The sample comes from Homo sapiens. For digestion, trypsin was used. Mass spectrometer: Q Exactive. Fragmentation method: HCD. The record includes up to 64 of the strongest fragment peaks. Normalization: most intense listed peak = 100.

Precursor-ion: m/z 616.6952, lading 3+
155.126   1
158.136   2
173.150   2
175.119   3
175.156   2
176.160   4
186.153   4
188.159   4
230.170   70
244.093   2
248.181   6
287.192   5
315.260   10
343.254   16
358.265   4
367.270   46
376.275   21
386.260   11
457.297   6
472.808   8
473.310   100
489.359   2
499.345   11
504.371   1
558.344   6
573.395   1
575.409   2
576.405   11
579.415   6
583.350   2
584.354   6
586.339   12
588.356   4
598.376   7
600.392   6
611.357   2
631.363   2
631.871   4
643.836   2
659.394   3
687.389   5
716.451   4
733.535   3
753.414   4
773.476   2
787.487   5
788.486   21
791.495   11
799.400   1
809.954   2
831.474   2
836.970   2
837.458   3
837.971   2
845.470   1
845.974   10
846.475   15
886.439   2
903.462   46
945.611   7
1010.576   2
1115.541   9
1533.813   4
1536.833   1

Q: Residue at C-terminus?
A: Lysine (K)

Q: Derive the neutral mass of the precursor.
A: The calculation (m/z − 1.00728) × 3 returns 1847.064 Da.

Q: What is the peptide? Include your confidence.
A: (tmt)-LNETTDPDK(tmt)K(tmt) (confidence 0.99)

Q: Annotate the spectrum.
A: {"y4^2+": 473.310, "whole tag": 230.170, "b6": 903.462, "y2^2+": 367.270, "y1": 376.275, "b1": 343.254, "b3": 586.339, "a1": 315.260, "b8": 1115.541, "y4": 945.611, "b2": 457.297, "a3": 558.344, "b4": 687.389, "y1-H2O": 358.265, "y9^2+": 753.414, "y7^2+": 631.871, "a4": 659.394, "y2": 733.535, "int(NE)": 244.093, "b6-NH3": 886.439}

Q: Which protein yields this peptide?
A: Cysteine--tRNA ligase, cytoplasmic (CARS1, P49589), residues 140 to 149.

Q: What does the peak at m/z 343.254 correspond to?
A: What appears at m/z 343.254 is b1, namely the first residue (L), charge 1+.